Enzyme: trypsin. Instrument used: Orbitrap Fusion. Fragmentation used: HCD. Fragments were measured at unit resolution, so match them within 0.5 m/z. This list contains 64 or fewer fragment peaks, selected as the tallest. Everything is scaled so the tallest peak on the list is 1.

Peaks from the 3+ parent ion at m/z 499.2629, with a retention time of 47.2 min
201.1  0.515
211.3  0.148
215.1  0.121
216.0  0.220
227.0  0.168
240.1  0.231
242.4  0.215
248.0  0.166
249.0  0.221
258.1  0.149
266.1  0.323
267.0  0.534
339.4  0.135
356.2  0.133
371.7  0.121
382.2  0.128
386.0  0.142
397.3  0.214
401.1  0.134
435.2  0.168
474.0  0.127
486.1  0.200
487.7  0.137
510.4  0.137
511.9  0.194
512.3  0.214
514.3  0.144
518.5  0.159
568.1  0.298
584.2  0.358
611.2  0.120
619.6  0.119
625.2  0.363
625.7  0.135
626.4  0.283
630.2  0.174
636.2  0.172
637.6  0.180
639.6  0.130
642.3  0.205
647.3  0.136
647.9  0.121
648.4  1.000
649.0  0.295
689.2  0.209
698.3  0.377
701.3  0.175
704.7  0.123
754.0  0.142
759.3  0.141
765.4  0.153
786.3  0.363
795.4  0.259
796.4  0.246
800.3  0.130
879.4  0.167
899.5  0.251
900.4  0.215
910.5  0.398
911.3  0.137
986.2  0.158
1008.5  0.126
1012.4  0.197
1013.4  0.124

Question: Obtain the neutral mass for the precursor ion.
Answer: 1494.767 Da, obtained as 3 × (m/z − 1.00728).

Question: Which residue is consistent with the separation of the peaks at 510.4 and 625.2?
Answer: A gap of 114.8 fits aspartate (D), residue mass 115.0.

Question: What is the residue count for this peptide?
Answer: 14 amino acid residues.

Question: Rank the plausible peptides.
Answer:
  SLGAEKDGLDIIQH (99%)

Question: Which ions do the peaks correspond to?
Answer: y3 +IQH (397.3) | y4 +I (510.4) | y5 +D (625.2) | y7 +GL (795.4) | y8 +D (910.5) | y10++ +EK (584.2) | y12++ +GA (648.4) | b2 +SL (201.1) | b3 +G (258.1) | b7 (701.3) | y2-H2O (266.1) | b3-H2O (240.1)

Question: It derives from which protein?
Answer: ER membrane protein complex subunit 3 (At4g12590, Q9SU27), residues 213 to 226.

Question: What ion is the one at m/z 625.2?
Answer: The ion observed at m/z 625.2 is y5. It represents the last 5 residues (DIIQH), charge 1+.

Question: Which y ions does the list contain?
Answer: y3, y4, y5, y7, y8, y10 and y12.